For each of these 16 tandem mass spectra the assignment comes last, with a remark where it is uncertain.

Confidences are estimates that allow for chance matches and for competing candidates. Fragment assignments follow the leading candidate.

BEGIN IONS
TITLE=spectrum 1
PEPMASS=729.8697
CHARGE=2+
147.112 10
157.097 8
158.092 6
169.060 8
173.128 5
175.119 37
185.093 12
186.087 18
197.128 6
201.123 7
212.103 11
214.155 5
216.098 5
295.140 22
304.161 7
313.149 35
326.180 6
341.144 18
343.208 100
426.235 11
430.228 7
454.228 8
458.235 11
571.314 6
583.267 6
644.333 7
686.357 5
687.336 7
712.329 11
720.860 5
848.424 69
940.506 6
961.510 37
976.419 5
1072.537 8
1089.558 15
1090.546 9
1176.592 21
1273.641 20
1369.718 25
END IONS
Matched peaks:
175.119	y1 +R
343.208	y3 +PA
458.235	y4 +D
571.314	y5 +I
848.424	y7 +YN
961.510	y8 +I
1089.558	y9 +Q
1176.592	y10 +S
1273.641	y11 +P
186.087	b2 +AN
326.180	y3-NH3
1072.537	y9-NH3
169.060	b2-NH3
158.092	a2
720.860	p-H2O²⁺
157.097	int(PS-CO)
185.093	int(PS)
212.103	int(NP)
216.098	int(SQ)
295.140	int(PSQ-H2O)
313.149	int(PSQ)
426.235	int(PSQI)
Best candidate: ANPSQIYNIDPAR
How sure: 0.99
Formula: C63H99N19O21; Precursor mass error: -1.0 ppm; Matched intensity: 75%; Protein match: Serine--tRNA ligase, mitochondrial (SARS2, Q9NP81); Residues: 278-290

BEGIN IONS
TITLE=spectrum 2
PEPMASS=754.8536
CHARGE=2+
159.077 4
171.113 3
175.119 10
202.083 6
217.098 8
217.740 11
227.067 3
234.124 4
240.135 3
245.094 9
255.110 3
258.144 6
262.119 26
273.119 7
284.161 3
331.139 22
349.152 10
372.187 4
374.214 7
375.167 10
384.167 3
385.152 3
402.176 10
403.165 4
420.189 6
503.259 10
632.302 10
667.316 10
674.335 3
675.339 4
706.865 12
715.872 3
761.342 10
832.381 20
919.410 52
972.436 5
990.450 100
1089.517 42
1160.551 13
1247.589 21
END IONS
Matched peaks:
175.119	y1 +R
374.214	y3 +QA
503.259	y4 +E
632.302	y5 +E
761.342	y6 +E
832.381	y7 +A
919.410	y8 +S
990.450	y9 +A
1089.517	y10 +V
1160.551	y11 +A
1247.589	y12 +S
262.119	b2 +FN
349.152	b3 +S
420.189	b4 +A
972.436	y9-H2O
245.094	b2-NH3
331.139	b3-H2O
402.176	b4-H2O
403.165	b4-NH3
234.124	a2
159.077	int(SA)
171.113	int(AV)
202.083	int(NS)
240.135	int(SAV-H2O)
255.110	int(NSA-H2O)
258.144	int(SAV)
273.119	int(NSA)
372.187	int(NSAV)
Best candidate: FNSAVASAEEEQAR
How sure: 0.99
Formula: C62H97N19O25; Precursor mass error: +1.6 ppm; Matched intensity: 86%

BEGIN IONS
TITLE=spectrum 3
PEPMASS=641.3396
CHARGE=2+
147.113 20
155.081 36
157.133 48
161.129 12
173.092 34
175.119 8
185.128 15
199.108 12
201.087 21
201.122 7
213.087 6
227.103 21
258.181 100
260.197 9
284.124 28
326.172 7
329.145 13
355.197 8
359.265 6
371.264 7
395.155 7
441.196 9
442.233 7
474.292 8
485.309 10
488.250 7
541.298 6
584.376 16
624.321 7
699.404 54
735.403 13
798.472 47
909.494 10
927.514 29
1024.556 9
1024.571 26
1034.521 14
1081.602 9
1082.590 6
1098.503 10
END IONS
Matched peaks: no ion series assigned
Best candidate: not identified

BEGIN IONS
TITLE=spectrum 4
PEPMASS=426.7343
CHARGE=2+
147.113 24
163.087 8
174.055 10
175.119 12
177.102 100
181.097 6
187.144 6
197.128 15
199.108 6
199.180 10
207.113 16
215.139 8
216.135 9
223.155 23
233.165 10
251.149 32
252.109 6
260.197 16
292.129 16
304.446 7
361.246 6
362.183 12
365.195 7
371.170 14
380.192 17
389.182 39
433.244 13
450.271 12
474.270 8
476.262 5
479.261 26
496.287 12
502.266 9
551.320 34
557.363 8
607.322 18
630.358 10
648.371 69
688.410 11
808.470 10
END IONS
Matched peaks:
147.113	y1 +K
260.197	y2 +L
450.271	y3 +W[Trp->Kynurenin]
551.320	y4 +T
648.371	y5 +P
433.244	y3-NH3
630.358	y5-H2O
177.102	a2
181.097	int(PT-H2O)
199.108	int(PT)
292.129	int(TW[Trp->Kynurenin])
371.170	int(PTW[Trp->Kynurenin]-H2O)
389.182	int(PTW[Trp->Kynurenin])
502.266	int(PTW[Trp->Kynurenin]L)
Best candidate: GFPTW[Trp->Kynurenin]LK
How sure: 0.90
Formula: C42H61N9O10; Precursor mass error: -0.1 ppm; Matched intensity: 54%; Protein match: Ezrin (EZR, P15311); Residues: 54-60

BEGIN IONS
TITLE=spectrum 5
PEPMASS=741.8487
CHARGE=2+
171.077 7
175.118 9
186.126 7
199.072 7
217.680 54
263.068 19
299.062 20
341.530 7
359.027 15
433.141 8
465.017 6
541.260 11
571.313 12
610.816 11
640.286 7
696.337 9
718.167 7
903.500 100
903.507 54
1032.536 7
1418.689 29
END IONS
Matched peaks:
175.118	y1 +R
903.507	y7
1032.536	y8 +E
610.816	y10²⁺ +ST
263.068	b2 +M[Oxidation]D
199.072	b2-CH4SO
433.141	b4-H2O
Best candidate: M[Oxidation]DSTEPPYSQK[Dimethyl]R
How sure: 0.35

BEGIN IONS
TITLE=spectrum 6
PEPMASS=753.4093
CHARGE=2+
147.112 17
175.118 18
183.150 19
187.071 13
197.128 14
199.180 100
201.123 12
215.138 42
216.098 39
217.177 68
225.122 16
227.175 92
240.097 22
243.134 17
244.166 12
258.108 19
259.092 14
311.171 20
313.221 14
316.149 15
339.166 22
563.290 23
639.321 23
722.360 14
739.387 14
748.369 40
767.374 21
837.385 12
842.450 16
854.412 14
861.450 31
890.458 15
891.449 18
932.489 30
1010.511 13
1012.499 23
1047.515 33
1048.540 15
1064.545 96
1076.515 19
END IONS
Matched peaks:
639.321	y6
767.374	y7 +Q
854.412	y8 +S
1064.545	y10 +PI
227.175	b2 +LL
187.071	y2-NH3
837.385	y8-NH3
1047.515	y10-NH3
199.180	a2
563.290	int(PISQH)
Best candidate: LLSQPISQHGQLAN
How sure: 0.85
Formula: C65H108N20O21; Precursor mass error: +2.8 ppm; Matched intensity: 40%; Protein match: Nuclear pore complex protein Nup133 (NUP133, Q8WUM0); Residues: 914-927

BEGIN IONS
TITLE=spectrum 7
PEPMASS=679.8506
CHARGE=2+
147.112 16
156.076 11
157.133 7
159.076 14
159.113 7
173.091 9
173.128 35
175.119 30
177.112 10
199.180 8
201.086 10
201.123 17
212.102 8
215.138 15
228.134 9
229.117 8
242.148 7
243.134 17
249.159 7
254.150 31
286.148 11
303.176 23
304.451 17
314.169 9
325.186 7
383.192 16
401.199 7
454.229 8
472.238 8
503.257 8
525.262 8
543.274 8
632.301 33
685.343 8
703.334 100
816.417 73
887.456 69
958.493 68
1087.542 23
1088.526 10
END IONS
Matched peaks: no ion series assigned
Best candidate: unknown

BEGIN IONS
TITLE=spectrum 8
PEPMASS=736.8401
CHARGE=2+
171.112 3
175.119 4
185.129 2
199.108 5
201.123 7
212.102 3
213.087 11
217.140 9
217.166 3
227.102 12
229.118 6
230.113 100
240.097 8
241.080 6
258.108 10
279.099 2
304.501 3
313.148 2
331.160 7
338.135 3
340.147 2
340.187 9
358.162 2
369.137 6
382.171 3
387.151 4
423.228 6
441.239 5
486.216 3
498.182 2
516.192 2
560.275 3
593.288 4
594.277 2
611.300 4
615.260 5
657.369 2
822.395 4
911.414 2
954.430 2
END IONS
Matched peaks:
230.113	y2 +PN
331.160	y3 +T
229.118	b2 +VE
358.162	b3 +E
486.216	b4 +Q
615.260	b5 +E
954.430	b8 +PEL
212.102	y2-H2O
213.087	y2-NH3
313.148	y3-H2O
340.147	b3-H2O
201.123	a2
171.112	int(TP-CO)
199.108	int(TP)
227.102	int(EP)
240.097	int(EQ-H2O)
258.108	int(EQ)
340.187	int(PEL)
369.137	int(EEQ-H2O)
387.151	int(EEQ)
516.192	int(EEQE)
Best candidate: VEEQEPELTSTPN
How sure: 0.99
Formula: C61H97N15O27; Precursor mass error: -1.5 ppm; Matched intensity: 75%; Protein match: Complement component 1 Q subcomponent-binding protein, mitochondrial (C1QBP, Q07021); Residues: 155-167

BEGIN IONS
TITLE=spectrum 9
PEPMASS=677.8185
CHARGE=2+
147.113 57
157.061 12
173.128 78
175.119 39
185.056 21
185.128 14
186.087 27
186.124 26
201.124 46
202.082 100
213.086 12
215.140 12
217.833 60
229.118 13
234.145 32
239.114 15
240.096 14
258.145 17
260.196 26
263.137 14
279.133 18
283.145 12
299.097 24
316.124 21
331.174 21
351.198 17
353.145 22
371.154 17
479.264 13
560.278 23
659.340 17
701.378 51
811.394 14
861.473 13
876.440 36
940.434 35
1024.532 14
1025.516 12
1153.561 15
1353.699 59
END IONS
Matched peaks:
147.113	y1 +K
260.196	y2 +L
811.394	y6
940.434	y7 +E
1153.561	y9 +NV
202.082	b2 +SN
316.124	b3 +N
876.440	y7-CH4SO
185.056	b2-NH3
299.097	b3-NH3
Best candidate: SNNVEM[Oxidation]DW[Trp->Kynurenin]VLK
How sure: 0.85
Formula: C57H91N15O21S; Precursor mass error: -0.8 ppm; Matched intensity: 32%; Protein match: Heterogeneous nuclear ribonucleoprotein H (HNRNPH1, P31943); Residues: 88-98

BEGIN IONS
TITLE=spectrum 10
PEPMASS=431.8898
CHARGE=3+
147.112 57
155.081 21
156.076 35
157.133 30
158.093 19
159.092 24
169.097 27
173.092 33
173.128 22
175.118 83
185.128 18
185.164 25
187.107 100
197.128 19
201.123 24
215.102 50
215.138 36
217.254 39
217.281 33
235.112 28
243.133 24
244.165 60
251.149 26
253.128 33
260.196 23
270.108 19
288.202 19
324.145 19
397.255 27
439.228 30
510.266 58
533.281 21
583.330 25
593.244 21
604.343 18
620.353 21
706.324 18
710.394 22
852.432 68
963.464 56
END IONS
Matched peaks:
147.112	y1 +K
260.196	y2 +L
397.255	y3 +H
583.330	y4 +W
852.432	y7 +GPD
215.102	b2 +VD
963.464	y8-NH3
187.107	a2
270.108	int(GPD)
159.092	immonium W
Best candidate: VDVQGPDWHLK
How sure: 0.99
Formula: C59H88N16O17; Precursor mass error: -2.9 ppm; Matched intensity: 34%; Protein match: Neuroblast differentiation-associated protein AHNAK (AHNAK, Q09666)

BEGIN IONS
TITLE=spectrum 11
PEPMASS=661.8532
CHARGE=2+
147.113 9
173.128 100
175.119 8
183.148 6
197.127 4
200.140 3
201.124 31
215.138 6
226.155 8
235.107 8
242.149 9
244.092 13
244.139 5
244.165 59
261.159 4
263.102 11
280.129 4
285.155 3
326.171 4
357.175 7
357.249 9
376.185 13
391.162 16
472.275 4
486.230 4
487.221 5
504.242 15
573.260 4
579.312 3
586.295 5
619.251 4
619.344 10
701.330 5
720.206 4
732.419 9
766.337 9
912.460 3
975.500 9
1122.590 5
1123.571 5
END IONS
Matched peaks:
147.113	y1 +K
244.165	y2 +P
357.249	y3 +I
472.275	y4 +D
619.344	y5 +F
732.419	y6 +L
975.500	y8 +DQ
1122.590	y9 +F
201.124	b2 +SI
226.155	y2-H2O
573.260	b5-H2O
173.128	a2
235.107	int(FD-CO)
242.149	int(QL)
244.092	int(DQ)
261.159	int(IF)
263.102	int(FD)
326.171	int(DIP)
357.175	int(DQL)
376.185	int(IFD)
391.162	int(FDQ)
504.242	int(IFDQ)
Best candidate: SIFDQLFDIPK
How sure: 0.99
Formula: C63H95N13O18; Precursor mass error: +0.0 ppm; Matched intensity: 80%; Protein match: Splicing factor 3A subunit 3 (SF3A3, Q12874); Residues: 165-175

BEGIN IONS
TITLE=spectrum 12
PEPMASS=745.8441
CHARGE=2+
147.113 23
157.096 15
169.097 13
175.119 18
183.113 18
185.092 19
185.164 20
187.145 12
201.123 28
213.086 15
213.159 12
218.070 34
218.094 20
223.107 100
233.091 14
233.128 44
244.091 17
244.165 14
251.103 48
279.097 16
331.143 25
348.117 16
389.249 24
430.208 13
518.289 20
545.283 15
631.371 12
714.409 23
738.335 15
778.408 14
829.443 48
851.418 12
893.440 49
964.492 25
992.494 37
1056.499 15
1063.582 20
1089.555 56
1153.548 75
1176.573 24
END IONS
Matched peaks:
175.119	y1 +R
518.289	y4 +E[Methyl]SI
631.371	y5 +L
778.408	y6 +M[Oxidation]
893.440	y7 +D
1056.499	y8 +Y
1153.548	y9 +P
251.103	b2 +SY
714.409	y6-CH4SO
992.494	y8-CH4SO
1089.555	y9-CH4SO
233.091	b2-H2O
223.107	a2
Best candidate: SYSPYDM[Oxidation]LE[Methyl]SIR
How sure: 0.75
Next best: SYSPYDM[Oxidation]LESIR[Methyl] (confidence 0.05)
Positional isomers that this scan does not fully resolve.

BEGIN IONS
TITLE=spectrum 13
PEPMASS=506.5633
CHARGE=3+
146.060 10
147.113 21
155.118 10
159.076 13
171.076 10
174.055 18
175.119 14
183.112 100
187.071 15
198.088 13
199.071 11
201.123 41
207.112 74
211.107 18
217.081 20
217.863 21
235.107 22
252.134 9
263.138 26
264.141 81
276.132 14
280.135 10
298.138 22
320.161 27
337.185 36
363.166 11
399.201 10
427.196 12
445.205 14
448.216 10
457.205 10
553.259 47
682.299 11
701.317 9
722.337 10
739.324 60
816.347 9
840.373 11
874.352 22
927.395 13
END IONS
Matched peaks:
147.113	y1 +K
337.185	y2 +W[Trp->Kynurenin]
553.259	y4 +SE
682.299	y5 +E
739.324	y6 +G
840.373	y7 +T
927.395	y8 +S
320.161	y2-NH3
448.216	y3-H2O
211.107	b2-H2O
298.138	b3-H2O
445.205	b4-H2O
201.123	a2
363.166	int(SFQ)
Best candidate: EVSFQSTGESEW[Trp->Kynurenin]K
How sure: 0.90
Formula: C65H96N16O26; Precursor mass error: -0.1 ppm; Matched intensity: 37%; Protein match: Complement component 1 Q subcomponent-binding protein, mitochondrial (C1QBP, Q07021); Residues: 208-220

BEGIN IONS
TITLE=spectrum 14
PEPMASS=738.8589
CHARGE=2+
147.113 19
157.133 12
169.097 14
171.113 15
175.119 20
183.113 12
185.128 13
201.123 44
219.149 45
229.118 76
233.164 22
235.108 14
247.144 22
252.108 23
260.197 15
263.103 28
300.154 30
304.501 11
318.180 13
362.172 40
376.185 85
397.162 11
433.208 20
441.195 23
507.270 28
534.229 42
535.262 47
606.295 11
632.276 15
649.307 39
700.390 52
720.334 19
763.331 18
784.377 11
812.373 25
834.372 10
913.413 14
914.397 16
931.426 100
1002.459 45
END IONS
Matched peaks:
534.229	y4
763.331	y7 +TGA
834.372	y8 +A
931.426	y9 +P
1002.459	y10 +A
229.118	b2 +LD
376.185	b3 +F
913.413	y9-H2O
914.397	y9-NH3
201.123	a2
169.097	int(AP)
171.113	int(VA)
219.149	int(FV-CO)
235.108	int(DF-CO)
247.144	int(FV)
252.108	int(HN)
263.103	int(DF)
318.180	int(FVA)
362.172	int(DFV)
433.208	int(DFVA)
535.262	int(PATGAH)
Best candidate: LDFVAPATGAHNYT
How sure: 0.99
Formula: C67H97N17O21; Precursor mass error: -0.8 ppm; Matched intensity: 65%; Protein match: U5 small nuclear ribonucleoprotein 200 kDa helicase (SNRNP200, O75643); Residues: 2092-2105

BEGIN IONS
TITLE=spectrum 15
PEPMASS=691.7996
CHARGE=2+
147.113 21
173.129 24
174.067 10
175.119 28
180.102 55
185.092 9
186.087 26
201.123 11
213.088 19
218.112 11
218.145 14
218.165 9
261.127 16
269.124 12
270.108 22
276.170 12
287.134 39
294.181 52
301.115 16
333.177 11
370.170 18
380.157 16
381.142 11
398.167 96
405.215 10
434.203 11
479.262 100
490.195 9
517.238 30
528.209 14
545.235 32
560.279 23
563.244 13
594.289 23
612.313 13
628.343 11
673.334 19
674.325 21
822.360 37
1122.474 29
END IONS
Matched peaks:
147.113	y1 +K
333.177	y3 +GE
822.360	y7
1122.474	y10 +ADN
261.127	b2 +IM[Oxidation]
594.289	b6-CH4SO
Best candidate: IM[Oxidation]ADNPSW[Trp->Kynurenin]DGEK
How sure: 0.35

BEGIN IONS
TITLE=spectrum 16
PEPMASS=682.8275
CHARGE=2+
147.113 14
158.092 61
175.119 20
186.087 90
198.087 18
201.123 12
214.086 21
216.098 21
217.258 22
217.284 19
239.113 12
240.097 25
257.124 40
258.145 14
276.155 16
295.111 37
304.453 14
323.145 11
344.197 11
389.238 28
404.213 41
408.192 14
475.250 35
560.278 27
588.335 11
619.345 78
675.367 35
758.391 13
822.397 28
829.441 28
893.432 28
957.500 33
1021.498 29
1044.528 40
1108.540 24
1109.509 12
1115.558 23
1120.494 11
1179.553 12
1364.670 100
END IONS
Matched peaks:
147.113	y1 +K
276.155	y2 +E
404.213	y4 +GA
475.250	y5 +A
588.335	y6 +L
675.367	y7 +S
822.397	y8 +M[Oxidation]
893.432	y9 +A
1021.498	y11 +GA
186.087	b2 +NA
257.124	b3 +A
258.145	y2-H2O
829.441	y9-CH4SO
957.500	y11-CH4SO
1044.528	y12-CH4SO
239.113	b3-H2O
240.097	b3-NH3
158.092	a2
198.087	int(ASG-H2O)
201.123	int(SL)
216.098	int(ASG)
Best candidate: NAASGAAM[Oxidation]SLAGAEK
How sure: 0.99
Formula: C54H93N17O22S; Precursor mass error: +0.2 ppm; Matched intensity: 56%; Protein match: Amino acid transporter heavy chain SLC3A2 (SLC3A2, P08195); Residues: 126-140

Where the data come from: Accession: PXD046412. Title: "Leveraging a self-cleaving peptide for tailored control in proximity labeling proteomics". The origin of the sample is Homo sapiens. The digest was prepared with trypsin. Instrument for these spectra: Q Exactive HF. Fragment m/z values are singly charged equivalents where a charge could be assigned, and as recorded otherwise.